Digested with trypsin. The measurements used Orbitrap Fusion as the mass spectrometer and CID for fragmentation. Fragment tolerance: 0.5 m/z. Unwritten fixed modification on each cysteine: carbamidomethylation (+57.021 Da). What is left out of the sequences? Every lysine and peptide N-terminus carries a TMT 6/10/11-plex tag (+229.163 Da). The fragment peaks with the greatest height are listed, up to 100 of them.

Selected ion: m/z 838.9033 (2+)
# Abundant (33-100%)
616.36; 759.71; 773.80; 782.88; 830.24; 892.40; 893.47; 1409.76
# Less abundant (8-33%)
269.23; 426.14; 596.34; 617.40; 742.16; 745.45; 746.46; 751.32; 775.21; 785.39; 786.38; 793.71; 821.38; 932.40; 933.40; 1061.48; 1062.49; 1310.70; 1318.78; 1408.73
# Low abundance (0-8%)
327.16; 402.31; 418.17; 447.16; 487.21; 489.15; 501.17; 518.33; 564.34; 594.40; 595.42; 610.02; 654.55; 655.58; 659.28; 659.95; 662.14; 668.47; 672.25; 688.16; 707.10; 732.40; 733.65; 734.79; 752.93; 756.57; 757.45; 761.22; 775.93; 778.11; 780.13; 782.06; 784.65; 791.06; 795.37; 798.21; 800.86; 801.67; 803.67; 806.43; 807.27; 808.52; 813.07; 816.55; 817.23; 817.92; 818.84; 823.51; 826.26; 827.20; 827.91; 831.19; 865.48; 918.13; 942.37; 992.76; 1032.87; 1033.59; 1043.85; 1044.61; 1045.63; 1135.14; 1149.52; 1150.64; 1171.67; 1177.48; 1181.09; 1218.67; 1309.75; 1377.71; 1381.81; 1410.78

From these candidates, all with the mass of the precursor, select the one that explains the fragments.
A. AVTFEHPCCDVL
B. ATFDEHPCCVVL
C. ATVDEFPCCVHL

Option C, ATVDEFPCCVHL. Matches among the b and y ions: 3 for A, 5 for B and 14 for C.

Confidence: 0.99
Peak annotations:
m/z 892.40: b6
m/z 830.24: prec-18^2
m/z 616.36: b4
m/z 745.45: b5
m/z 785.39: y6
m/z 1408.73: b10
m/z 269.23: y2
m/z 746.46: b5 13C
m/z 617.40: b4 13C
m/z 1061.48: y8
m/z 932.40: y7
m/z 1309.75: b9
m/z 402.31: b2
m/z 1149.52: b8